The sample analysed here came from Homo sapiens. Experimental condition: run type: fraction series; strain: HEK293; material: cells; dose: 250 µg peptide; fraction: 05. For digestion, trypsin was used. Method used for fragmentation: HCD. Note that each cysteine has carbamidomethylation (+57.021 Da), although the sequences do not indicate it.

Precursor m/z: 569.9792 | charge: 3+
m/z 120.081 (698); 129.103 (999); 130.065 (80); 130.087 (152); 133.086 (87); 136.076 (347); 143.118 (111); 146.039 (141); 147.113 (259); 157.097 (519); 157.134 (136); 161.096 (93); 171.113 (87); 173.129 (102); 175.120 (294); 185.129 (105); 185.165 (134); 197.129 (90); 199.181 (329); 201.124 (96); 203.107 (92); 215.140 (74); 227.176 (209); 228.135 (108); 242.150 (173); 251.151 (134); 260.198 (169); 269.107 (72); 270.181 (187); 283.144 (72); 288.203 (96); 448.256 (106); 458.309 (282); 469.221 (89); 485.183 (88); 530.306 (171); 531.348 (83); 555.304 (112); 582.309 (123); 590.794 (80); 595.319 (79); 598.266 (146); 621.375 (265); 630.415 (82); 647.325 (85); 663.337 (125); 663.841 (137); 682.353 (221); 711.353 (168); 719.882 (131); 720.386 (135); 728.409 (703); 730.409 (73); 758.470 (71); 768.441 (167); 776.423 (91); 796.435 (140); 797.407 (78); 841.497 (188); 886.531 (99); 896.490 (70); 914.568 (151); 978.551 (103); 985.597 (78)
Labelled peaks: 147.113 [y1], 260.198 [y2], 728.409 [y6], 841.497 [y7], 978.551 [y8], 555.304 [y9^2], 663.337 [y11^2], 719.882 [y12^2], 776.423 [y13^2], 157.097 [b1], 270.181 [b2], 130.087 [y1-NH3], 129.103 [a1], 197.129 [int(LT-H2O)], 199.181 [int(LL-CO)], 215.140 [int(LT)], 227.176 [int(LL)], 251.151 [int(HL)], 269.107 [int(MH)], 469.221 [int(PSFH)], 485.183 [int(TDMH)], 582.309 [int(PSFHL)], 120.081 [F immonium], 663.841 [y11^2+i], 720.386 [y12^2+i]
What it could be: {"(carb)-ILLTDMHLPSFHLK": "near certain"}
Modified residues: carbamylation on the N-terminus | Elemental formula: C79H126N20O20S | Precursor error: -1.2 ppm | Explained intensity: 54% | Backbone bonds with an ion: 9 of 13 | Protein match: T-complex protein 11-like protein 1 (TCP11L1, Q9NUJ3) | Position in protein: 377-390 | Order not fixed by the main ion series: T4-D5, P9-H12